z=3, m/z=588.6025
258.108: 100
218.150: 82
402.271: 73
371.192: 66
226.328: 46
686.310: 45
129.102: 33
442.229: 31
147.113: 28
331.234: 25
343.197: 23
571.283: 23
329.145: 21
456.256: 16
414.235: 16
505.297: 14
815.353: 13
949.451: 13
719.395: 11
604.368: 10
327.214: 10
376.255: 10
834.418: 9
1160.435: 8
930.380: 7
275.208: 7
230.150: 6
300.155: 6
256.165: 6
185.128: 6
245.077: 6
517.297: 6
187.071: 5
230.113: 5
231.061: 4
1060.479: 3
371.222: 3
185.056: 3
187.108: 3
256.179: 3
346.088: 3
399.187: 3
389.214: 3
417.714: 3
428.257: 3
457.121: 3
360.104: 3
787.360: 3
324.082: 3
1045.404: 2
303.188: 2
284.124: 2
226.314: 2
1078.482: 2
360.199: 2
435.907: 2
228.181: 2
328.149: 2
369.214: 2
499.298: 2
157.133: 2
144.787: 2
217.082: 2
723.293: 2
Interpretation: RVAEDDEDDDVETKK, probability 99%
Mods: none; Precursor mass error: -0.0 ppm; Share of listed intensity explained: 33%; Bonds covered: 13 of 14; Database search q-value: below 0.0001; Observed mass: 1762.786 Da
Identified fragments: y1 +K = 147.113; y2 +K = 275.208; y3 +T = 376.255; y4 +E = 505.297; y5 +V = 604.368; y6 +D = 719.395; y6 2+ = 360.199; y7 +D = 834.418; y7 2+ = 417.714; y8 +D = 949.451; y9 +E = 1078.482; b2 +RV = 256.179; b3 +A = 327.214; b4 +E = 456.256; b5 +D = 571.283; b6 +D = 686.310; b7 +E = 815.353; b8 +D = 930.380; b9 +D = 1045.404; b10 +D = 1160.435; y1-H2O = 129.102; y9-H2O = 1060.479; a2 = 228.181; a7 = 787.360; int(VAE) = 300.155; int(DDD) = 346.088; int(EDD) = 360.104

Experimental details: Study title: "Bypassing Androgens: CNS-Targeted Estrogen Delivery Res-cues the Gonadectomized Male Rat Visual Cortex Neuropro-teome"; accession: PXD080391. The sample under study is from Rattus norvegicus. Visual cortex homogenized in 8 M urea, reduced, alkylated, trypsin digested, C18 cleanup; nanoLC on PepMap Neo C18 with Orbitrap Exploris 480, positive mode, DDA (90 min gradient) and DIA (60 min, variable 8 m/z windows). Experimental condition: strain: Brown Norway; material: visual cortex; treatment: orchiectomy. The enzyme used for digestion was trypsin. Data acquired on Orbitrap Exploris 480.